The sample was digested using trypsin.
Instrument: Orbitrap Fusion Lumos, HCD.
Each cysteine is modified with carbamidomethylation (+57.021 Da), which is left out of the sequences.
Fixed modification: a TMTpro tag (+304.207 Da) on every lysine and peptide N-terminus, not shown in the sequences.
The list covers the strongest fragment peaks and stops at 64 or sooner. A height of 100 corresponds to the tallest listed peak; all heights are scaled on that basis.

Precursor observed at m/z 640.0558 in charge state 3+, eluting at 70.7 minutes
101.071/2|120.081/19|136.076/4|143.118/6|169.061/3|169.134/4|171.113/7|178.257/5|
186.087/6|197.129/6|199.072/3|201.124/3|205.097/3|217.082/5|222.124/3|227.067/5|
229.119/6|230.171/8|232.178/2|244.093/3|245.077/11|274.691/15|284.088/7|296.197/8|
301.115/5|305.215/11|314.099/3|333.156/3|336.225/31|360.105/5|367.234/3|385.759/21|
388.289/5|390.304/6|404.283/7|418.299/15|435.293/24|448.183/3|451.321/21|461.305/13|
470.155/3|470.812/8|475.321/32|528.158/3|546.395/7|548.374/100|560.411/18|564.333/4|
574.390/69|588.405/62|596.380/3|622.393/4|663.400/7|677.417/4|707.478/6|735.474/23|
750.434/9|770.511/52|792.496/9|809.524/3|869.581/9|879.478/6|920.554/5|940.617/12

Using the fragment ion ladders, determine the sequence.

The neutral mass calculated from the precursor m/z 640.0558 and charge 3+ is 1917.146 Da.

The y series goes from the C-terminus, and its starting value is water plus a proton (19.018):
y1 451.321: +432.303 = K(+304.21)
y2 548.374: +97.053 = P
y3 663.400: +115.026 = D
y4 750.434: +87.034 = S
y5 879.478: +129.044 = E
Difference between MH+ and the last y ion: 1038.67 = a gap, left open

b-ion ladder, read starting at the N-terminus, from a single proton (1.007):
b1 404.283: +403.276 = V with the terminal +304.21
b2 461.305: +57.022 = G
b3 574.390: +113.085 = L/I
b5 770.511: +196.121 = maybe P + V; order not shown
b6 869.581: +99.070 = V
b7 940.617: +71.036 = A

Between the cleavages of b 940.617 and y 879.478, by the precursor mass: 99.07 = V

Reading, N- to C-terminus: VGL[196.121]VAVESDPK (unresolved stretches are given as masses). L is written for L/I.

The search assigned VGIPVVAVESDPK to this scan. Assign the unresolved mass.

196.121: PV, 196.121 by calculation
Calculated mass 1917.143 Da; observed 1917.146 Da.

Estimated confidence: 0.99
Fragment ions:
y1+: 451.321
y2+: 548.374
y2++: 274.691
y3+: 663.400
y4+: 750.434
y5+: 879.478
b1+: 404.283
b2+: 461.305
b3+: 574.390
b5+: 770.511
b6+: 869.581
b7+: 940.617
a3+: 546.395
int(GI-CO): 143.118
int(PV-CO): 169.134
int(GI): 171.113
int(PV): 197.129
int(ES-H2O): 199.072
int(VE-CO): 201.124
int(ES): 217.082
int(VE): 229.119
int(PVV): 296.197
int(GIPV): 367.234
intact tag: 305.215